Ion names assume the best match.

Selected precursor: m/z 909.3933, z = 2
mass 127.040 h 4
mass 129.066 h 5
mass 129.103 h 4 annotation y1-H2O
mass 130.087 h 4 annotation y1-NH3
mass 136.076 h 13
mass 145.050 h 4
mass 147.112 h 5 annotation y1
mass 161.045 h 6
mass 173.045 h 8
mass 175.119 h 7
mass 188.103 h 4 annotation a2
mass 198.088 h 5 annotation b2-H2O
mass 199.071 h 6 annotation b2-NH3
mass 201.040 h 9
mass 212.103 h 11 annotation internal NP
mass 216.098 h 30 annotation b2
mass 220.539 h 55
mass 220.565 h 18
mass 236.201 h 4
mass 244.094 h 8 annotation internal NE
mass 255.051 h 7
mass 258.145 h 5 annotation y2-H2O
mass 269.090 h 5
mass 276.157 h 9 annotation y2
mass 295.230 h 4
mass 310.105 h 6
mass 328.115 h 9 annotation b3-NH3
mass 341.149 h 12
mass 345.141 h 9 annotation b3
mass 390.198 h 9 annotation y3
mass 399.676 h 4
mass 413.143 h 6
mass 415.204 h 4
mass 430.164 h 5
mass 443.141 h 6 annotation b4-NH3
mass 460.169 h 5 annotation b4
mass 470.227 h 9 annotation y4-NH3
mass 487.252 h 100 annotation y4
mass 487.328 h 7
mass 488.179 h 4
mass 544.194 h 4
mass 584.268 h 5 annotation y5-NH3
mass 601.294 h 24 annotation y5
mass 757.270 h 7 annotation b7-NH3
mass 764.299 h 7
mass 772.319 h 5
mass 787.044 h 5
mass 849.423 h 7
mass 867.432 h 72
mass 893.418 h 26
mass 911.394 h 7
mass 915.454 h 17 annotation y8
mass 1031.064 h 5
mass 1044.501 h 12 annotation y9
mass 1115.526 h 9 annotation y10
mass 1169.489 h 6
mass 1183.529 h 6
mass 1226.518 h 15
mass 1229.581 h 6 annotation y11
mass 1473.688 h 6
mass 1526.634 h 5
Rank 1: TNEDENAESNLNPNEK
Posterior probability: 0.99
Alternative assignments: -
Mods: none | Formula: C71H112N22O34 | Calculated mass: 1816.7711 Da | Precursor error: +0.5 ppm | Matched intensity: 46% | Backbone bonds with an ion: 12 of 15 | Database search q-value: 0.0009 | From protein: Tudor staphylococcal nuclease (PF3D7_1136300, Q8II01) | Protein's organism: Plasmodium falciparum | Measured neutral mass: 1816.772 Da | Order not fixed by the main ion series: T1-N2, S9-L11

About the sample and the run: Species sampled: Plasmodium falciparum 3D7. Proteolysis: trypsin. Fragmentation: HCD; instrument: Q Exactive HF.